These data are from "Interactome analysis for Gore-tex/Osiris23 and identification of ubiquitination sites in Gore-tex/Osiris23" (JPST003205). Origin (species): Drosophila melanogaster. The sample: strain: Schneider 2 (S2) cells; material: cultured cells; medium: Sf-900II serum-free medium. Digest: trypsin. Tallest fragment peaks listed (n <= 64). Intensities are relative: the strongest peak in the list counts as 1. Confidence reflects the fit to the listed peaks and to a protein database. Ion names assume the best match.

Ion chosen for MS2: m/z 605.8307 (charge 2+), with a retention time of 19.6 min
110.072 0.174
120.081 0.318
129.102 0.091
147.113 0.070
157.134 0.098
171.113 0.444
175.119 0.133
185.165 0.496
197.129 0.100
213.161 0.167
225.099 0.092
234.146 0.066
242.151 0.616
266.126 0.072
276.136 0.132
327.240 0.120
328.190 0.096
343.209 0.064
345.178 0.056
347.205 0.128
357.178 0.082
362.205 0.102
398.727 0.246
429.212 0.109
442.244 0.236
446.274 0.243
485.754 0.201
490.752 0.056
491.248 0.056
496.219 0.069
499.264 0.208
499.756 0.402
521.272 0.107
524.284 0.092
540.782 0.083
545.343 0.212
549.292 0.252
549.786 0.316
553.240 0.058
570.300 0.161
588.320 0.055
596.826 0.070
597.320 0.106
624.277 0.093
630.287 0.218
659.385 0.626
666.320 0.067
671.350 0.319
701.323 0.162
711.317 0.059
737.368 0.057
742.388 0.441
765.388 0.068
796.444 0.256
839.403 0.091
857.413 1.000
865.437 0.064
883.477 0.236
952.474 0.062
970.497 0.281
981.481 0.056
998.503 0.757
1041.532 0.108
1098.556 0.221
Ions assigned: 110.072 [Imm-H] | 175.119 [y1] | 185.165 [a2] | 213.161 [b2] | 225.099 [SH internal] | 328.190 [b3] | 347.205 [y3] | 398.727 [y7^2] | 442.244 [y8^2] | 446.274 [y4] | 490.752 [y9-18^2] | 491.248 [y9-17^2] | 499.756 [y9^2] | 540.782 [y10-17^2] | 545.343 [y5] | 549.292 [y10^2] | 596.826 [precursor-18^2] | 597.320 [precursor-17^2] | 659.385 [y6] | 666.320 [b6] | 765.388 [b7] | 796.444 [y7] | 883.477 [y8] | 981.481 [y9-17] | 998.503 [y9]
Rank 1: LVDSHNVVTAR
Certainty: 99%
Could also be: none close
Modified residues: none
Formula: C51H87N17O17
Monoisotopic mass: 1209.6466 Da
Error: +0.2 ppm
Matched intensity: 43%
Bond coverage: 9 of 10
Residues the ladder does not order: T9-A10